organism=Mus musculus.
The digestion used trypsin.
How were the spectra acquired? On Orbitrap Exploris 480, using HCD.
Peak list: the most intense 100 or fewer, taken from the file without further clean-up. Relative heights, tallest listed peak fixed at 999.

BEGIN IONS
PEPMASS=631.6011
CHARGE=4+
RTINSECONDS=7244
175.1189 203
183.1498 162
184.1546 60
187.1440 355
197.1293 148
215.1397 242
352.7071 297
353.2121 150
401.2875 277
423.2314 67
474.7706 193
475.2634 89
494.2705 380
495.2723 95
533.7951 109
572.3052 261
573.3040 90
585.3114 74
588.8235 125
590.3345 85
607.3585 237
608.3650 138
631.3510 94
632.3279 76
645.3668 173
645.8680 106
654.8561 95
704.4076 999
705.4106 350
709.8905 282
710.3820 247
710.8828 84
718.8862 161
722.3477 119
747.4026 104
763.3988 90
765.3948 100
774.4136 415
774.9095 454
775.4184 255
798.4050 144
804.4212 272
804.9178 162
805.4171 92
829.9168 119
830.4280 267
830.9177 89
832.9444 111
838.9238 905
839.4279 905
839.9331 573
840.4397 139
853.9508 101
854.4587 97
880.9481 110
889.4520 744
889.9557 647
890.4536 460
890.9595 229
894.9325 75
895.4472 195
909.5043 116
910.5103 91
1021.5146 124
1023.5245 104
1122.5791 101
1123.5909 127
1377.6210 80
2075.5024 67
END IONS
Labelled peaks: 175.1189 y(1) +R | 423.2314 y(3) +FT | 494.2705 y(4) +A | 607.3585 y(5) +L | 704.4076 y(6) +P | 352.7071 y(6)++ | 572.3052 b(6) | 798.4050 b(8) +PE | 895.4472 b(9) +P | 1023.5245 b(10) +Q | 1122.5791 b(11) +V | 804.4212 b(15)++ | 853.9508 b(16)++ +V | 590.3345 y(5)-NH3 | 353.2121 y(6)++ isotope | 495.2723 y(4) isotope | 573.3040 b(6) isotope | 608.3650 y(5) isotope | 705.4106 y(6) isotope | 804.9178 b(15)++ isotope | 805.4171 b(15)++ 2nd isotope | 854.4587 b(16)++ isotope | 1123.5909 b(11) isotope
Call: KGSALDPEPQVKLEDVLPLAFTR
Confidence in the match: 0.99
Modifications: none; Cleavages seen: 12 of 22; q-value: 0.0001; Protein: Heterochromatin protein 1-binding protein 3 (Hp1bp3, Q3TEA8); Taxon: Mus musculus; Observed mass: 2522.375 Da